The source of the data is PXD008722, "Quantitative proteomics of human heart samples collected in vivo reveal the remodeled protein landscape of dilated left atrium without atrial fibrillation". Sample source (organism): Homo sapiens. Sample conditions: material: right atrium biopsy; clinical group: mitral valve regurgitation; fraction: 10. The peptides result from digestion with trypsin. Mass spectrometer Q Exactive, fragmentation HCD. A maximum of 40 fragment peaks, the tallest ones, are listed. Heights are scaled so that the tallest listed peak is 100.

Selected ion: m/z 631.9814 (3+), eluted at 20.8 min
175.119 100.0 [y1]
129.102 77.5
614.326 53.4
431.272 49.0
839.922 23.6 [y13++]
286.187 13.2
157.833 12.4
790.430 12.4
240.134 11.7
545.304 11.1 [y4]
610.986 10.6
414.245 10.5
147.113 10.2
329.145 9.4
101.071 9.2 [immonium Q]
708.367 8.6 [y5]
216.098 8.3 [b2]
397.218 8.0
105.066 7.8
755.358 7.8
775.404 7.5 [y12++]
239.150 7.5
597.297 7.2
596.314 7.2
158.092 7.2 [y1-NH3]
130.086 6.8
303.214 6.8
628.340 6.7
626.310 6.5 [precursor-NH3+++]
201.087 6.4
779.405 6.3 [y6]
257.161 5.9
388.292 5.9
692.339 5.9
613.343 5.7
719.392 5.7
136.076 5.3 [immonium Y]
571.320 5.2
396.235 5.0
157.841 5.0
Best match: SQEELREDKAYQLER
Reliability: 90%
PTMs: none | Formula: C79H128N24O30 | Calculated mass: 1892.9228 Da | Error: -0.2 ppm | Explained intensity: 33% | Backbone bonds with an ion: 6 of 14 | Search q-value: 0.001 | From protein: Afadin (AFDN, P55196) | Position in protein: 1275-1289 | Protein's organism: Homo sapiens